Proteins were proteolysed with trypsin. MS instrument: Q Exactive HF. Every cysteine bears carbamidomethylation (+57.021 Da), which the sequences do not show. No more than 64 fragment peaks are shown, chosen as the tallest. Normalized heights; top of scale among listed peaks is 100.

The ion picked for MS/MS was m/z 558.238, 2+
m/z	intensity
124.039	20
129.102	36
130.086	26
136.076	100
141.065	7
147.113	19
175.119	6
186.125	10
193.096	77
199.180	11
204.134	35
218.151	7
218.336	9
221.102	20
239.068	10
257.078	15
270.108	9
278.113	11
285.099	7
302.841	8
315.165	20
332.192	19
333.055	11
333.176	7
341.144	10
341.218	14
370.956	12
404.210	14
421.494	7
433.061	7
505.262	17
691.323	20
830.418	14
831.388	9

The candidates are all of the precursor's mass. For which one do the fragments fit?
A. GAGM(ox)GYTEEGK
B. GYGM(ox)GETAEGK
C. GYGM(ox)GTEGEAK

(B)
The b and y ions that match come to 3 for A, 7 for B and 5 for C.

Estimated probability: 99%
Peak labels:
129.102,y1-H2O
130.086,y1-NH3
136.076,immonium Y
147.113,y1
186.125,y2-H2O
193.096,a2
204.134,y2
278.113,b3
315.165,y3-H2O
333.176,y3
404.210,y4
505.262,y5
691.323,y7
831.388,y9-CH4SO